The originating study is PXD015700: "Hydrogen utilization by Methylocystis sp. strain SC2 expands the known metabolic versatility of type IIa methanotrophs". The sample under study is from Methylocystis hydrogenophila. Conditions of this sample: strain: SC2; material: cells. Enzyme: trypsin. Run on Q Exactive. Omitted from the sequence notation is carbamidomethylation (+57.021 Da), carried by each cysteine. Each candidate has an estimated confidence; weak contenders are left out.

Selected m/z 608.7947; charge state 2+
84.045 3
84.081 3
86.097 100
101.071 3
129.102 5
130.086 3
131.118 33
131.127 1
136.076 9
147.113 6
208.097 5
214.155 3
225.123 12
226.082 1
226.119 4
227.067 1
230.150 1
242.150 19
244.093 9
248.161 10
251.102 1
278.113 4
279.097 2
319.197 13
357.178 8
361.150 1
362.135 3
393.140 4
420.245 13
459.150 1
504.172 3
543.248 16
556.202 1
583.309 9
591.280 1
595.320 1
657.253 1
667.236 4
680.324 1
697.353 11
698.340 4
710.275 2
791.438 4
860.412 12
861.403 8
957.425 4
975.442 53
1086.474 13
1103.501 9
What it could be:
1) IQDYNYTATK [99%]
Mods: none
Chemical formula: C54H81N13O19
Theoretical neutral mass: 1215.5772 Da
Precursor mass error: -1.9 ppm
Share of listed intensity explained: 82%
Bond coverage: 9 of 9
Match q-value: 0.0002
Order taken from the database: none
Fragment matches: 86.10 (imm L/I), 975.44 (y8), 242.15 (b2), 543.25 (y9-H2O^2), 1086.47 (y9-NH3), 420.25 (y4), 319.20 (y3), 860.41 (y7), 225.12 (b2-NH3), 697.35 (y6), 248.16 (y2), 244.09 (internal QD), 136.08 (imm Y), 583.31 (y5), 1103.50 (y9), 357.18 (b3), 147.11 (y1), 129.10 (y1-H2O), 278.11 (internal YN), 393.14 (internal DYN), 957.43 (y8-H2O), 101.07 (imm Q), 214.16 (a2), 84.08 (imm K-NH3), 84.05 (imm Q-NH3), 130.09 (y1-NH3), 279.10 (internal DY), 680.32 (y6-NH3), 556.20 (internal DYNY), 251.10 (internal DY-CO), 230.15 (y2-H2O)